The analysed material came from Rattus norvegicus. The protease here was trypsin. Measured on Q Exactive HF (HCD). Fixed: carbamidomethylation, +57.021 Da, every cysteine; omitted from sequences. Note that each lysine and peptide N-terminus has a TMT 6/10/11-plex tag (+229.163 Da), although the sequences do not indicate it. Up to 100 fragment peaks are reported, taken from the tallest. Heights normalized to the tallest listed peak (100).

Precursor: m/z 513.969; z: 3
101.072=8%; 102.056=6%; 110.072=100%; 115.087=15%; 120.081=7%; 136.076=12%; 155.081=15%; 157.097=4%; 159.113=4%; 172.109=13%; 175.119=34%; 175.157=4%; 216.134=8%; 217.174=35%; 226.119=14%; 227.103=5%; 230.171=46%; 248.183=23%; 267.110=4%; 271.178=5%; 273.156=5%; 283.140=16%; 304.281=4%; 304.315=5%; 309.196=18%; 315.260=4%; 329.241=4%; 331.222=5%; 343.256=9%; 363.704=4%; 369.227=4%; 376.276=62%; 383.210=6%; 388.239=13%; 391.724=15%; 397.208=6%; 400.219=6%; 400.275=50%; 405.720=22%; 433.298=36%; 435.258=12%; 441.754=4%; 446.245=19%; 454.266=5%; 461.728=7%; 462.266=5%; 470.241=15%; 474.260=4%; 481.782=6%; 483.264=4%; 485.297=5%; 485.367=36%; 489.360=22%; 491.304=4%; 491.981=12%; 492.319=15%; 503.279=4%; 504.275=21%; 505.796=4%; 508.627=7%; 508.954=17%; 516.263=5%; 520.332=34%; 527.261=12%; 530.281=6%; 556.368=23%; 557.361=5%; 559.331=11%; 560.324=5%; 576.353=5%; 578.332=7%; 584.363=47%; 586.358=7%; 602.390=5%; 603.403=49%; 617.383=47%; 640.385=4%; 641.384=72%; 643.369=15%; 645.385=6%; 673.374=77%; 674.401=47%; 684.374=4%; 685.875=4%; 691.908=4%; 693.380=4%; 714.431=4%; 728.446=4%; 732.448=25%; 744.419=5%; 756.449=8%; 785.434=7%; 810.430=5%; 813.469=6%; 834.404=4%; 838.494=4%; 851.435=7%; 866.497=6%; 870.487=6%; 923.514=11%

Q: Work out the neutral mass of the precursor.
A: The neutral mass is 1538.885 Da, from (m/z − 1.00728) × 3.

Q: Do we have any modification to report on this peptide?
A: No modifications to list.

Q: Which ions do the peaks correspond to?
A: y1+ +K at 376.276, y2+ +G at 433.298, y3+ +S at 520.332, y4+ +P at 617.383, y4++ at 309.196, y5+ +G at 674.401, b1+ +T at 331.222, b2+ +G at 388.239, b3+ +P at 485.297, b4+ +V at 584.363, b5+ +G at 641.384, b7+ +PQ at 866.497, b8+ +G at 923.514, y6-NH3+ at 785.434, y7-NH3++ at 441.754, a4+ at 556.368, int GPQ at 283.140, immonium Q at 101.072, cleaved tag at 230.171

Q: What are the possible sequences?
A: TGPVGPQGPSGK - 0.99

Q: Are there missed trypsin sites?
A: No.

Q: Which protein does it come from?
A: Collagen alpha-1(XI) chain (Col11a1, P20909), residues 1390 to 1401 (other genes whose proteins hold it: 1).

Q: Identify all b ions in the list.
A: b1, b2, b3, b4, b5, b7 and b8.